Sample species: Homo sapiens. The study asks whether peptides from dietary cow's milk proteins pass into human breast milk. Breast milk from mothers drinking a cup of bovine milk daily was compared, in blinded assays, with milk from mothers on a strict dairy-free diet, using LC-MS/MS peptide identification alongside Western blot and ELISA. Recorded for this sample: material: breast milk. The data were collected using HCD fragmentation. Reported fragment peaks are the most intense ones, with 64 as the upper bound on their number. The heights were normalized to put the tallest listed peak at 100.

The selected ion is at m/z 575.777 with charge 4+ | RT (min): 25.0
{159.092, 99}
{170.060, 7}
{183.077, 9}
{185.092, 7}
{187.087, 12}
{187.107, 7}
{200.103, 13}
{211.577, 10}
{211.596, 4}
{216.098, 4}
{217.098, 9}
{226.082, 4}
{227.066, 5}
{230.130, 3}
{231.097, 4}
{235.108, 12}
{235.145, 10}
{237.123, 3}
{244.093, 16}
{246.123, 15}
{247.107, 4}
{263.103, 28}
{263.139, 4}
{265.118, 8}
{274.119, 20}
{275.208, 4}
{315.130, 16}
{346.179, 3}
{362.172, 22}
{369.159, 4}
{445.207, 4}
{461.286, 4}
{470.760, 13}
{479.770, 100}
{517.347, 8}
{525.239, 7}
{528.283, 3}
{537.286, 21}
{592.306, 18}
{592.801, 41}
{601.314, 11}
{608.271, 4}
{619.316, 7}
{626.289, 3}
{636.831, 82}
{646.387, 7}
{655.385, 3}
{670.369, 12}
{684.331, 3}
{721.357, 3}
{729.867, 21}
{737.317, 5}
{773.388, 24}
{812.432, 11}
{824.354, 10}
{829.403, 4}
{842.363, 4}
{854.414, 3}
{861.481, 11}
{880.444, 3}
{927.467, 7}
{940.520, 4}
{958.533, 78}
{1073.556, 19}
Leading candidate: FDVYTESWAQDPSQENKKK
Confidence: firm
Modifications: none
Formula: C102H150N26O35
Theoretical neutral mass: 2299.0757 Da
Bond coverage: 14 of 18
Protein match: Bile salt-activated lipase (CEL, P19835)
Residues: 384-402
Protein's organism: Homo sapiens
Neutral mass: 2299.079 Da
Assignments:
{159.092, 99} (immonium W)
{170.060, 7} (n/a)
{183.077, 9} (n/a)
{185.092, 7} (internal-PS)
{187.087, 12} (n/a)
{187.107, 7} (n/a)
{200.103, 13} (internal-AQ)
{211.577, 10} (n/a)
{211.596, 4} (n/a)
{216.098, 4} (internal-SQ)
{217.098, 9} (n/a)
{226.082, 4} (n/a)
{227.066, 5} (n/a)
{230.130, 3} (n/a)
{231.097, 4} (internal-TE)
{235.108, 12} (a(2))
{235.145, 10} (internal-VY-28)
{237.123, 3} (internal-YT-28)
{244.093, 16} (internal-QD)
{246.123, 15} (internal-SW-28)
{247.107, 4} (internal-YT-18)
{263.103, 28} (b(2))
{263.139, 4} (internal-VY)
{265.118, 8} (internal-YT)
{274.119, 20} (internal-SW)
{275.208, 4} (y(2))
{315.130, 16} (internal-AQD)
{346.179, 3} (n/a)
{362.172, 22} (b(3))
{369.159, 4} (n/a)
{445.207, 4} (n/a)
{461.286, 4} (n/a)
{470.760, 13} (y(8)-18^2+)
{479.770, 100} (y(8)^2+)
{517.347, 8} (y(4))
{525.239, 7} (b(4))
{528.283, 3} (y(9)-18^2+)
{537.286, 21} (y(9)^2+)
{592.306, 18} (y(10)-18^2+)
{592.801, 41} (y(10)-17^2+)
{601.314, 11} (y(10)^2+)
{608.271, 4} (b(5)-18)
{619.316, 7} (n/a)
{626.289, 3} (b(5))
{636.831, 82} (y(11)^2+)
{646.387, 7} (y(5))
{655.385, 3} (n/a)
{670.369, 12} (n/a)
{684.331, 3} (internal-PSQENK)
{721.357, 3} (y(12)-17^2+)
{729.867, 21} (y(12)^2+)
{737.317, 5} (b(6)-18)
{773.388, 24} (y(13)^2+)
{812.432, 11} (n/a)
{824.354, 10} (b(7)-18)
{829.403, 4} (y(14)-17^2+)
{842.363, 4} (b(7))
{854.414, 3} (n/a)
{861.481, 11} (y(7))
{880.444, 3} (n/a)
{927.467, 7} (n/a)
{940.520, 4} (y(8)-18)
{958.533, 78} (y(8))
{1073.556, 19} (y(9))